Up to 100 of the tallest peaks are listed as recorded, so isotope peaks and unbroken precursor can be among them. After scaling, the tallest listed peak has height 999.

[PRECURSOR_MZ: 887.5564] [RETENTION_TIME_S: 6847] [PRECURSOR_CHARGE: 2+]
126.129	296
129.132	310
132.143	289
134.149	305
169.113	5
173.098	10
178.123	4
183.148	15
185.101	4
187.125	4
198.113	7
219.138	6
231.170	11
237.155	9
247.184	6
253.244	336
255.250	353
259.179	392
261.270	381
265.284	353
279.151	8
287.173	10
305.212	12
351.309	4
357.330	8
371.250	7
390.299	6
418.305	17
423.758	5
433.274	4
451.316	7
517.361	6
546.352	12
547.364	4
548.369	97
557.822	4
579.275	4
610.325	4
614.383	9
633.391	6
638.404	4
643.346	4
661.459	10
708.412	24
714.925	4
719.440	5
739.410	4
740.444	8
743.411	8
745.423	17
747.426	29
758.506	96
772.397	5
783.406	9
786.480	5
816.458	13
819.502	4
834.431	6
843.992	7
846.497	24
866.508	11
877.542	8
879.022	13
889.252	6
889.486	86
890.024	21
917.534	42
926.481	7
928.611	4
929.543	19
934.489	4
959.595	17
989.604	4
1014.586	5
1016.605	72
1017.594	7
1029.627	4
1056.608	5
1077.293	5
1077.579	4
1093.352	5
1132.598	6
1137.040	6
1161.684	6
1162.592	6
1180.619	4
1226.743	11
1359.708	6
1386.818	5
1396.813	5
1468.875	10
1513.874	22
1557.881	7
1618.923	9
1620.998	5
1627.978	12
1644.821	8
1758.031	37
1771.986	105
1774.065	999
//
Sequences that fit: {"(tmtpro)-LQSNVAVPIPK(tmtpro)": "probable, 90%"}
PTMs: a TMTpro tag on the N-terminus and a TMTpro tag on K11
Calculated mass: 1773.1010 Da
Precursor error: -1.5 ppm
Bonds covered: 10 of 10
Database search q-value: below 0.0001
Fragment assignments: 126.13 [tag reporter], 129.13 [tag reporter], 132.14 [tag reporter], 134.15 [tag reporter], 305.21 [whole tag], 390.30 [a1], 418.31 [b1], 451.32 [y1], 546.35 [b2], 548.37 [y2], 633.39 [b3], 661.46 [y3], 747.43 [b4], 758.51 [y4], 846.50 [b5], 917.53 [b6], 928.61 [y6], 1016.61 [b7], 1226.74 [b9]

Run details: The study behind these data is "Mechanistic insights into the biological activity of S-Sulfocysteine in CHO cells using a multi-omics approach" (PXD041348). Origin (species): Cricetulus griseus. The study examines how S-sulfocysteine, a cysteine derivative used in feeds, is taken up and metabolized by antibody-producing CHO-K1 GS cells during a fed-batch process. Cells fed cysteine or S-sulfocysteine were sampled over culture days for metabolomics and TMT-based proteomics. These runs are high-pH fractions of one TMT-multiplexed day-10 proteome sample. Recorded for this sample: run type: fraction series; strain: CHO-K1 GS; material: cells; extract: tryptic peptides, high pH reversed-phase fraction; fraction: fraction 4. Digest: trypsin. The experiment used timsTOF Pro as its mass spectrometer.